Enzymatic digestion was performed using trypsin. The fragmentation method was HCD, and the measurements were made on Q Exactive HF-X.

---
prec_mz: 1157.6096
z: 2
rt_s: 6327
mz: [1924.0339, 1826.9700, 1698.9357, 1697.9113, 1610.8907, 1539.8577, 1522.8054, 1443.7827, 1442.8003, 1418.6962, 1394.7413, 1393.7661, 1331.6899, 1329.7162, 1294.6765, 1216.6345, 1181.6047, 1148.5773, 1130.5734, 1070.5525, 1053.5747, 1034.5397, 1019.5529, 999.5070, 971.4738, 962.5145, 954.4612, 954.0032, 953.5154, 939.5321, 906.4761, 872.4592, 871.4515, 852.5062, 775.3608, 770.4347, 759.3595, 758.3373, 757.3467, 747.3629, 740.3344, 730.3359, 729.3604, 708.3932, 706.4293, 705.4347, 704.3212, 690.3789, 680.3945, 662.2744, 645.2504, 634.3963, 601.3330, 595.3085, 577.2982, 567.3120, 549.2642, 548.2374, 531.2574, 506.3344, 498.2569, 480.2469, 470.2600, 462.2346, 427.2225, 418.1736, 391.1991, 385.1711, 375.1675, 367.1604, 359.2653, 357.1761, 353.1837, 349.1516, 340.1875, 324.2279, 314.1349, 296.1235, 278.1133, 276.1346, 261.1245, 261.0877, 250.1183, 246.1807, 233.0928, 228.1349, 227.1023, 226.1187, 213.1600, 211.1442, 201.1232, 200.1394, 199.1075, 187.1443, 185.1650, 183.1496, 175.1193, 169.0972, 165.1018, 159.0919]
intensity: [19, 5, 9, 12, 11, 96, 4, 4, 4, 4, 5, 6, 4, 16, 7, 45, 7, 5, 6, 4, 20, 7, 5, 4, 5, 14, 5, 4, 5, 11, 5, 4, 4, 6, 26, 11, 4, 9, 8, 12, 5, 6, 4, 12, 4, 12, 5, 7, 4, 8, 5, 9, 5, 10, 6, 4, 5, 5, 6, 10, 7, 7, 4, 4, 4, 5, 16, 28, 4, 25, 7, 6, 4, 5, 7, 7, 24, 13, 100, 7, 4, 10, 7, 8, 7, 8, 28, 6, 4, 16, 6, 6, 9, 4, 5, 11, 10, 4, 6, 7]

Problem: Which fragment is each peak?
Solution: 278.1133: b2, 1539.8577: y13, 1216.6345: y10, 227.1023: int(PE), 385.1711: int(PESA), 775.3608: b7, 314.1349: int(PES), 1053.5747: y9, 1924.0339: y17, 391.1991: b3, 1329.7162: y11, 211.1442: int(LP), 962.5145: y17(2+), 296.1235: int(PES-H2O), 747.3629: a7, 1697.9113: y15, 705.4347: y6, 770.4347: y13(2+), 939.5321: y8, 183.1496: int(LP-CO), 1610.8907: y14, 595.3085: int(PESAPL), 261.0877: b2-NH3, 506.3344: y4, 199.1075: int(PE-CO), 758.3373: b7-NH3, 634.3963: y5, 757.3467: b7-H2O, 246.1807: y2, 228.1349: int(NL), 276.1346: int(QF), 359.2653: y3, 340.1875: int(LPE), 324.2279: int(PLI), 250.1183: a2, 852.5062: y7, 200.1394: int(NL-CO), 953.5154: y17-H2O(2+), 704.3212: b6, 349.1516: int(NSF), 601.3330: int(PLIYN), 1826.9700: y16, 185.1650: int(LV-CO), 1442.8003: y12, 954.0032: y17-NH3(2+), 169.0972: int(AP), 213.1600: int(LV)

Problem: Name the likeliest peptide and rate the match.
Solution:
#1 YNLPESAPLIYNSFAQFLVK: 0.99

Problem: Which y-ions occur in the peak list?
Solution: y2, y3, y4, y5, y6, y7, y8, y9, y10, y11, y12, y13, y14, y15, y16 and y17.

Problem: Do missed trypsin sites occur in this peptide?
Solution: No.

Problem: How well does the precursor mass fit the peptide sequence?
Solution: With a calculated m/z of 1157.6095, the error comes to +0.1 ppm.